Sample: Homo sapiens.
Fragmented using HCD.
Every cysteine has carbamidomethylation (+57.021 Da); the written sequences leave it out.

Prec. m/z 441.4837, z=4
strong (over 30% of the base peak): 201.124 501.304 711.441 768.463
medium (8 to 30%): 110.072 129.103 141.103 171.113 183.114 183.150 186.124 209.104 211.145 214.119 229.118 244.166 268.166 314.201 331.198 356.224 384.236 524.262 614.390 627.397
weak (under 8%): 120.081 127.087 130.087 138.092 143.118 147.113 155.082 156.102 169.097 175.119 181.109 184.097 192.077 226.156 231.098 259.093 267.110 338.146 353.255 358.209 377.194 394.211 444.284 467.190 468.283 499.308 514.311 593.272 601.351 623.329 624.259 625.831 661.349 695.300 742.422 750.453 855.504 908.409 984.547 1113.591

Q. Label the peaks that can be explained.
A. {"147.113": "y1 +K", "244.166": "y2 +P", "358.209": "y3 +N", "514.311": "y4 +R", "627.397": "y5 +L", "314.201": "y5^2", "742.422": "y6 +D", "855.504": "y7 +I", "984.547": "y8 +E", "1113.591": "y9 +E", "625.831": "y10^2 +H", "661.349": "y11^2 +A", "229.118": "b2 +DL", "908.409": "b8", "129.103": "y1-H2O", "130.087": "y1-NH3", "226.156": "y2-H2O", "201.124": "a2", "338.146": "int. AHE", "384.236": "int. LRN", "467.190": "int. AHEE", "110.072": "immonium H"}

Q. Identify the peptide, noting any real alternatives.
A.
1. DLNVAHEEIDLRNPK (almost certain, 99%)

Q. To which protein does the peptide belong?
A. DNA repair nuclease/redox regulator APEX1 (APEX1, P27695), residues 210 to 224.

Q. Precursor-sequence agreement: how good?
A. A theoretical m/z of 441.4825 puts the error at +2.7 ppm.

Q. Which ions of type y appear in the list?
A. y1, y2, y3, y4, y5, y6, y7, y8, y9, y10 and y11.